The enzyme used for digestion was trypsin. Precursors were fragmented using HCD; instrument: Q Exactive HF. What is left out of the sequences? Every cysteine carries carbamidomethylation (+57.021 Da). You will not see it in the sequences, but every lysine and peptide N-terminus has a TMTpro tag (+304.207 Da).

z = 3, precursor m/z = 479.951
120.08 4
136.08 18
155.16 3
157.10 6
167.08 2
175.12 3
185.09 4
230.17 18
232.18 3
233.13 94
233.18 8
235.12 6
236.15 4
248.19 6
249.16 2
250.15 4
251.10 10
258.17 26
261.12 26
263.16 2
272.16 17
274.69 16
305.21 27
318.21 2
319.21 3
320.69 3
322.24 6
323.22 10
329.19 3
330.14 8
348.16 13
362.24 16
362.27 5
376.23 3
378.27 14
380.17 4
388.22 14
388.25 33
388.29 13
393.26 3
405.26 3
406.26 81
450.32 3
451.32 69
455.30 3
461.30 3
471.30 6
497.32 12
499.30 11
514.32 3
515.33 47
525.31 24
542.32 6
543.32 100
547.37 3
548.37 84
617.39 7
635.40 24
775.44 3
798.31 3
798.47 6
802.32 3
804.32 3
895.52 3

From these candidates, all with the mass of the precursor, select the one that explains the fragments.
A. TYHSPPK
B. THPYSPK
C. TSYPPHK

Chosen: B (THPYSPK). b and y ions that find a matching peak: 4 for A, 11 for B and 2 for C.

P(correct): 99%
Assigned peaks:
b2: 543.32
internal PY-CO: 233.13
y2: 548.37
b1: 406.26
y1: 451.32
a2: 515.33
tag ion: 305.21
internal PY: 261.12
y3: 635.40
b2-H2O: 525.31
immonium Y: 136.08
b2++: 272.16
y2++: 274.69
a1: 378.27
internal PYS: 348.16
internal YS: 251.10
internal PYS-H2O: 330.14
y3-H2O: 617.39
internal SP-CO: 157.10
internal HP: 235.12
y4: 798.47
internal SP: 185.09
b3++: 320.69
y5: 895.52
internal SP-H2O: 167.08
b2-H2O++: 263.16
y3++: 318.21